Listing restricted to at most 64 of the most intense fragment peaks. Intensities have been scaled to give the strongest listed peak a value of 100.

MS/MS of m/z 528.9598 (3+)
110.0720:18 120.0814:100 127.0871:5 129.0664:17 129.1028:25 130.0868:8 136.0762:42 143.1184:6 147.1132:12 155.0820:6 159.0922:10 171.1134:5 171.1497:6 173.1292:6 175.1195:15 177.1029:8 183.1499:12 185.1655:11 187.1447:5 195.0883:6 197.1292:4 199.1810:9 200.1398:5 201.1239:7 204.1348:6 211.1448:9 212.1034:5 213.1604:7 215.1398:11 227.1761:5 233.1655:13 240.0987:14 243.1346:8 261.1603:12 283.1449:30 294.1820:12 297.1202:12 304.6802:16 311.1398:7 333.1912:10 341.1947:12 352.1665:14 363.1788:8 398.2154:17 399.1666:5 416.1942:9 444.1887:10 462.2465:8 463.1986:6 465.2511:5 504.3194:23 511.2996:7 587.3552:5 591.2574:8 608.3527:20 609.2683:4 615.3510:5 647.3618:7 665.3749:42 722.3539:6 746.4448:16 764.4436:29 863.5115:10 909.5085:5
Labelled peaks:
147.1132 → y1
204.1348 → y2
341.1947 → y3
398.2154 → y4
511.2996 → y5
608.3527 → y6
304.6802 → y6++
665.3749 → y7
333.1912 → y7++
764.4436 → y8
863.5115 → y9
609.2683 → b5
722.3539 → b6
129.1028 → y1-H2O
130.0868 → y1-NH3
240.0987 → b2-H2O
297.1202 → b3-H2O
444.1887 → b4-H2O
591.2574 → b5-H2O
127.0871 → int. GP-CO
143.1184 → int. IG-CO
155.0820 → int. GP
171.1134 → int. IG
183.1499 → int. PI-CO
185.1655 → int. LV-CO
195.0883 → int. GH
211.1448 → int. PI
213.1604 → int. LV
233.1655 → int. FL-CO
261.1603 → int. FL
352.1665 → int. GFF
462.2465 → int. PIGHG
465.2511 → int. GFFL
110.0720 → immonium H
120.0814 → immonium F
Leading candidate: EQGFFLVVGPIGHGK
Probability: 0.99
Other contenders: none
Modifications: none; Formula: C75H113N19O19; Theoretical neutral mass: 1583.8460 Da; Error: +7.3 ppm; Backbone bonds with an ion: 10 of 14; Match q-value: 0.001; Observed mass: 1583.858 Da; Order taken from the database: E1-F5

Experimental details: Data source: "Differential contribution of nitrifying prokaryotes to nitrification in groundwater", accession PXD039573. Proteolytic enzyme: trypsin. Peptides were fragmented with HCD and the spectra were recorded on Q Exactive HF.